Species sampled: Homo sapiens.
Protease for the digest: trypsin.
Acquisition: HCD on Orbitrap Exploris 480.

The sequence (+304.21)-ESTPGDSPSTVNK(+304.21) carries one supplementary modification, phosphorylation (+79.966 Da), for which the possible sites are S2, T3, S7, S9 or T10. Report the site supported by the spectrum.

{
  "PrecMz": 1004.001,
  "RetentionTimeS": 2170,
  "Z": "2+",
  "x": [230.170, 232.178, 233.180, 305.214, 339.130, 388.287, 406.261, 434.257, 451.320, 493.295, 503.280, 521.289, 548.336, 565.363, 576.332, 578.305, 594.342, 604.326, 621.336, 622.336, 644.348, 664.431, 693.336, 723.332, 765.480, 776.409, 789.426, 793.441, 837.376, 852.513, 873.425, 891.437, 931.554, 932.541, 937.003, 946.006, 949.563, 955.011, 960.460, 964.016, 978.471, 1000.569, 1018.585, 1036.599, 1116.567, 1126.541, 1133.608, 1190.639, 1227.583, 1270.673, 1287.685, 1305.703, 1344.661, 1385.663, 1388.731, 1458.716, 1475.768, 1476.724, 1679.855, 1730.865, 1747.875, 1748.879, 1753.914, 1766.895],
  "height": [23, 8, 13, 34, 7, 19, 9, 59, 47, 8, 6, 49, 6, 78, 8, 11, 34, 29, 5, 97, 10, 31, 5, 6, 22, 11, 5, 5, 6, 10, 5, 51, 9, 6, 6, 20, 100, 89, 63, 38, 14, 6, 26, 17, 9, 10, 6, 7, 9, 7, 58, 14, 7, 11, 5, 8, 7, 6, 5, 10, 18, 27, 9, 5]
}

site: S7 | peptide: (+304.21)-ESTPGDS(+79.97)PSTVNK(+304.21). The site that agrees with y_5 at 852.513 and y_6 at 949.563 is S7 and not S9. S7 fits y_4 at 765.480, y_5 at 852.513 and y_6 at 949.563; the alternative, T10, fails to. Looking at b_3 at 622.336, b_5 at 776.409 and b_6 at 891.437, the match is with S7, not with T3.

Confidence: 98%
Fragment annotation: y_6 (949.56); b_3 (622.34); precursor-98^2 (955.01); y_2 (565.36); b_7-98 (960.46); b_1 (434.26); y_10-98 (1287.69); b_6 (891.44); b_2 (521.29); y_1 (451.32); whole tag (305.21); a_3 (594.34); y_3 (664.43); b_3-18 (604.33); y_7-98 (1018.59); y_4 (765.48); b_5 (776.41); y_10 (1385.66); y_10-98^2 (644.35); y_5 (852.51); a_1 (406.26); y_7 (1116.57); y_6-18 (931.55); a_2 (493.30); y_12-98 (1475.77); b_11-98 (1344.66); y_9-98 (1190.64); y_2-17 (548.34); y_6-17 (932.54); b_2-18 (503.28); y_8-98 (1133.61); y_11-98 (1388.73); b_6-18 (873.43); y_10^2 (693.34)